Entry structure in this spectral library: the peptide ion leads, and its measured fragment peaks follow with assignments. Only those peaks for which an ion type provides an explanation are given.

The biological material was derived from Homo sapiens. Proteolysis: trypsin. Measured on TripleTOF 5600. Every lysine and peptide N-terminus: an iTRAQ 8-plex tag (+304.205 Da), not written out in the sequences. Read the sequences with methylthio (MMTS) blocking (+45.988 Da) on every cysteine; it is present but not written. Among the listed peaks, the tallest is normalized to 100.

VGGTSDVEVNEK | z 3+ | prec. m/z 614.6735
102.056 6 imm. E
185.056 1 internal SD-H2O
198.088 1 internal GGT-H2O
201.124 6 internal VE-CO
203.067 3 internal SD
211.107 3 internal VE-H2O
214.118 5 internal VN
216.097 5 internal GGT
226.082 5 internal NE-H2O
229.118 6 internal VE
244.093 4 internal NE
305.211 15 tag ion
376.286 7 a(1)
404.279 60 b(1)
451.316 47 y(1)
461.300 14 b(2)
518.322 13 b(3)
562.347 9 y(2)-H2O
580.358 23 y(2)
601.356 5 b(4)-H2O
619.372 12 b(4)
676.384 1 y(3)-H2O
677.377 15 y(3)-NH3
688.393 2 b(5)-H2O
694.400 44 y(3)
706.398 8 b(5)
776.435 8 y(4)-NH3
793.471 12 y(4)
803.419 7 b(6)-H2O
821.429 100 b(6)
892.503 3 a(7)
904.507 1 y(5)-H2O
905.489 4 y(5)-NH3
920.501 18 b(7)
922.513 4 y(5)
1031.517 2 b(8)-H2O
1049.544 45 b(8)
1148.615 4 b(9)
How sure: 99%

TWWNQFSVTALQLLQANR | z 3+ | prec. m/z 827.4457
159.094 33 imm. W
175.118 53 y(1)
242.153 46 internal LQ
360.200 39 y(3)
406.264 46 b(1)
592.334 35 b(2)
601.345 100 y(5)
714.420 50 y(6)
750.426 18 a(3)
842.487 39 y(7)
892.470 59 b(4)
955.580 40 y(8)
992.528 20 a(5)
1020.511 72 b(5)
1026.622 33 y(9)
1127.646 53 y(10)
1167.601 22 b(6)
1237.603 13 b(7)-NH3
1335.683 7 b(8)-H2O
1353.676 20 b(8)
How sure: 99%

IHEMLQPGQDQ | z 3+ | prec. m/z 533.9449
101.072 16 imm. Q
104.054 16 imm. M
110.073 44 imm. H
130.050 62 y(1)-NH3
147.078 32 y(1)
244.096 18 y(2)-H2O
245.082 28 y(2)-NH3
262.103 30 y(2)
283.142 56 internal QPG
305.213 34 tag ion
342.707 80 b(3)++
390.300 13 a(1)
398.167 38 internal PGQD
408.224 31 b(4)++
418.297 100 b(1)
464.770 17 b(5)++
527.211 8 y(5)-NH3
527.361 8 a(2)
528.800 11 b(6)++
544.237 13 y(5)
555.355 43 b(2)
684.396 17 b(3)
787.448 12 a(4)
815.439 21 b(4)
928.518 16 b(5)
1056.601 13 b(6)
How sure: 90%

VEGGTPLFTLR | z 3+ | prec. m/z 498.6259
158.094 16 y(1)-NH3
175.119 32 y(1)
271.175 8 y(2)-NH3
305.211 44 tag ion
373.729 10 y(6)++
389.255 13 y(3)
404.282 56 b(1)
533.328 25 b(2)
536.321 100 y(4)
562.344 12 a(3)
590.343 7 b(3)
647.360 31 b(4)
649.406 43 y(5)
730.398 8 b(5)-H2O
746.458 67 y(6)
748.410 13 b(5)
886.508 3 y(8)-H2O
943.531 9 y(9)-H2O
How sure: 99%